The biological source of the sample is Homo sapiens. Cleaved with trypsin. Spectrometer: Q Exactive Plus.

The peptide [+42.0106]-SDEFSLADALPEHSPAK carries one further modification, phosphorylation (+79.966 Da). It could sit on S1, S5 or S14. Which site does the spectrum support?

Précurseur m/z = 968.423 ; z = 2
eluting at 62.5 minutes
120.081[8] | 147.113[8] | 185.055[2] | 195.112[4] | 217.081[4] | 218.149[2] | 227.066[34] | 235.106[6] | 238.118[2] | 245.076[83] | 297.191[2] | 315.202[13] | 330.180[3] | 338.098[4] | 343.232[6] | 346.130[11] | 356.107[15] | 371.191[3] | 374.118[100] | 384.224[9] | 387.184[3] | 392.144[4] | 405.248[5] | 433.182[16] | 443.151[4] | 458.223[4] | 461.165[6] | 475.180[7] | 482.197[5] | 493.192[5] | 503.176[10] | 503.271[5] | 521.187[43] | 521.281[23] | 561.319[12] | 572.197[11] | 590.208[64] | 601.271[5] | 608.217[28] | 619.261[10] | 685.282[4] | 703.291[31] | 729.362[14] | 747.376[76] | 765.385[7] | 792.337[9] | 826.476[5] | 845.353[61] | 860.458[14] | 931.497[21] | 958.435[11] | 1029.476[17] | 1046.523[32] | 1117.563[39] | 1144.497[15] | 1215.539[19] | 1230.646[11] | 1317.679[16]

A fit to b5 at 608.217, y7 at 845.353 and y11 at 1215.539 is obtained with S14 and not with S5. With the modification on S14 there is a fit to b2 at 245.076, b3 at 374.118 and y7 at 845.353; with it on S1 there is not. Position of the modification: S14. Written out: [+42.0106]-SDEFSLADALPEHS[+79.9663]PAK.

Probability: 99%
Matched peaks:
147.11	y1
218.15	y2
315.20	y3
482.20	y4
619.26	y5
845.35	y7
958.44	y8
1029.48	y9
1144.50	y10
1215.54	y11
245.08	b2
374.12	b3
521.19	b4
608.22	b5
792.34	b7
297.19	y3-H2O
384.22	y4-H3PO4
521.28	y5-H3PO4
747.38	y7-H3PO4
860.46	y8-H3PO4
931.50	y9-H3PO4
1046.52	y10-H3PO4
1117.56	y11-H3PO4
1230.65	y12-H3PO4
1317.68	y13-H3PO4
227.07	b2-H2O
356.11	b3-H2O
503.18	b4-H2O
590.21	b5-H2O
703.29	b6-H2O
217.08	a2
493.19	a4
235.11	internal FS
371.19	internal LADA
387.18	internal SLAD
392.14	internal DEF
120.08	F immonium